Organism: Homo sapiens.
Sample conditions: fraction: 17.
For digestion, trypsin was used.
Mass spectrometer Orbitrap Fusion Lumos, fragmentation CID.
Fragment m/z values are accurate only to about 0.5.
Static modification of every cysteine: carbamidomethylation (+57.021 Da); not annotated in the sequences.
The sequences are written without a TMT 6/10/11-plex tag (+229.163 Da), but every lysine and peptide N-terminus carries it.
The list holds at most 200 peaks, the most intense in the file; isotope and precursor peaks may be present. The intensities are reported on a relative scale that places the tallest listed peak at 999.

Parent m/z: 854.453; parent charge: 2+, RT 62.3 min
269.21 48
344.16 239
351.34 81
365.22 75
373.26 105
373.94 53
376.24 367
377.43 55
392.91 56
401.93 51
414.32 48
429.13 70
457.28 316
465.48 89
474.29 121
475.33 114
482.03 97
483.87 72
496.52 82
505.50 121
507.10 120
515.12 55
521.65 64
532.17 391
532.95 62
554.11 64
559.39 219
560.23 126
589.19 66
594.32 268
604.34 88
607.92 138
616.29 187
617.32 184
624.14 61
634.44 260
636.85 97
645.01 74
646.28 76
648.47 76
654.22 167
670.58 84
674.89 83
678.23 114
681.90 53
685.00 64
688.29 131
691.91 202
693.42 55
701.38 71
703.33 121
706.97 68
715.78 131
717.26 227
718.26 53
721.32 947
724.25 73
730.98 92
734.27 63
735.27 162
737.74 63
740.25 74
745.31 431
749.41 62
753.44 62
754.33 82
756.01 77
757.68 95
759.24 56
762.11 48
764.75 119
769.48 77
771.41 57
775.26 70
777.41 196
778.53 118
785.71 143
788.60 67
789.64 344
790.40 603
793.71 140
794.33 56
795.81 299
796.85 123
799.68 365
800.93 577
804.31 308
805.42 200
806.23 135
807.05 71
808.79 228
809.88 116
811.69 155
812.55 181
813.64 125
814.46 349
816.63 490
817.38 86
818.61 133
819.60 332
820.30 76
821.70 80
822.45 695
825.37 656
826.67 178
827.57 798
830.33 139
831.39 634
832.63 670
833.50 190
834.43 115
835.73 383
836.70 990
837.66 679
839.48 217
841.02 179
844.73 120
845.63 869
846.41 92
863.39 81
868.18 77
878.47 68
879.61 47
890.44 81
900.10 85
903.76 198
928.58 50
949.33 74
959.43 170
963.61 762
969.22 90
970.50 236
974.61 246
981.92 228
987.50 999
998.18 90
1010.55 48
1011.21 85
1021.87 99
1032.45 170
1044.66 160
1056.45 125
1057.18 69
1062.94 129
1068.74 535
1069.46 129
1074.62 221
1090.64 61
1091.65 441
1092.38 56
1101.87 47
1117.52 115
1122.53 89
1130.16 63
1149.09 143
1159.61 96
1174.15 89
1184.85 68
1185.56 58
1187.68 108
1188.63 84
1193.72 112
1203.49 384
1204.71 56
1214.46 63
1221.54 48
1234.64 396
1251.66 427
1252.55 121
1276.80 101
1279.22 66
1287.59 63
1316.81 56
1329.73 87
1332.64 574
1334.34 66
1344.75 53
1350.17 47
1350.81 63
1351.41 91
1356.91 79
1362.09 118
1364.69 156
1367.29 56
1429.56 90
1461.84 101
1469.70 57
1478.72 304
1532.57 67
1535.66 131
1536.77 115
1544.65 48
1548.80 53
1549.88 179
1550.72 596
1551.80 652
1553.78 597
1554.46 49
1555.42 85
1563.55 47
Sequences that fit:
1. NLCQLESEEK	very high
Modified residues: only the fixed ones; Molecular formula: C66[13C]8H124N16[15N]2O25S; Matched intensity: 23%; Bond coverage: 8 of 9; Species: Homo sapiens; Measured neutral mass: 1706.891 Da; Order taken from the database: L5-E6
Fragment assignments:
* 344.16 = b1
* 376.24 = y1
* 377.43 = y1 isotope
* 457.28 = b2
* 505.50 = y2
* 589.19 = a3
* 634.44 = y3
* 721.32 = y4
* 745.31 = b4
* 845.63 = prec-H2O++
* 963.61 = y6
* 970.50 = b6-NH3
* 987.50 = b6
* 1056.45 = b7-H2O
* 1074.62 = b7
* 1091.65 = y7
* 1185.56 = b8-H2O
* 1203.49 = b8
* 1251.66 = y8
* 1252.55 = y8 isotope
* 1332.64 = b9
* 1364.69 = y9